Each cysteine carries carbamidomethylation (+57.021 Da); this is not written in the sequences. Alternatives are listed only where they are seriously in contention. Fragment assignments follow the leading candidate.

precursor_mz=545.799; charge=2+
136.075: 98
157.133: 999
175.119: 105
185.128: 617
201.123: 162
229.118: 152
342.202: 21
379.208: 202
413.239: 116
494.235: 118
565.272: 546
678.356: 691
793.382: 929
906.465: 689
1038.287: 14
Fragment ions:
- 157.13: a2
- 185.13: b2
- 201.12: LD-CO internal
- 229.12: LD internal
- 342.20: LLD internal
- 379.21: y3
- 413.24: b4
- 494.24: y4
- 565.27: y5
- 678.36: y6
- 793.38: y7
- 906.47: y8
Top candidate: ALLDLADRFG
Estimated confidence: almost certain
PTMs: none; Monoisotopic mass: 1089.5819 Da; Bonds covered: 6 of 9; Measured neutral mass: 1089.583 Da; Stretches of unproven order: A1-L2, R8-G10

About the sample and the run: Proteolytic enzyme: trypsin. Instrument = Q Exactive.